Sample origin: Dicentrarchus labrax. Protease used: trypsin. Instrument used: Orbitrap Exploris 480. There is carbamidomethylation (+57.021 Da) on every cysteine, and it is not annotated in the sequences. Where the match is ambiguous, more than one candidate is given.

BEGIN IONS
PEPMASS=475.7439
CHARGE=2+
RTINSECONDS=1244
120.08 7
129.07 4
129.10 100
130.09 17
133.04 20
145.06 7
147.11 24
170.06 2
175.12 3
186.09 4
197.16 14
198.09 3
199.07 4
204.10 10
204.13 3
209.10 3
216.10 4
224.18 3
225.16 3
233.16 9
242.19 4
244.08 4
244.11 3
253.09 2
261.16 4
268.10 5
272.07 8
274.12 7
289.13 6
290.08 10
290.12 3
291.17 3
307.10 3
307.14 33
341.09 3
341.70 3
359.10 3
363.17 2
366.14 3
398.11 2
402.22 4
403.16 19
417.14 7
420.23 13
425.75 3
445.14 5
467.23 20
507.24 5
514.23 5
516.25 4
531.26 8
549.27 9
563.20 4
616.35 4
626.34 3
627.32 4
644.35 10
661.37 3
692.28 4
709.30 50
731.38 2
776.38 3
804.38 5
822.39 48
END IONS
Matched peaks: 147.11 [y1], 307.14 [y2], 420.23 [y3], 549.27 [y4], 709.30 [y5], 822.39 [y6], 242.19 [b2], 402.22 [b3], 531.26 [b4], 644.35 [b5], 804.38 [b6], 129.10 [y1-H2O], 130.09 [y1-NH3], 289.13 [y2-H2O], 290.12 [y2-NH3], 692.28 [y5-NH3], 224.18 [b2-H2O], 225.16 [b2-NH3], 514.23 [b4-NH3], 626.34 [b5-H2O], 627.32 [b5-NH3], 616.35 [a5], 776.38 [a6], 467.23 [precursor-NH3++], 272.07 [internal CE-H2O], 274.12 [internal LC], 290.08 [internal CE], 403.16 [internal LCE], 516.25 [internal LCEL], 563.20 [internal CELC], 133.04 [Imm-C(cam)]
Top hit: KLCELCK (very strong)
PTMs: only the fixed ones
Formula: C39H71N11O12S2
Monoisotopic mass: 949.4725 Da
Matched intensity: 76%
Backbone bonds with an ion: 6 of 6
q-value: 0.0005
Measured neutral mass: 949.473 Da
Stretches of unproven order: none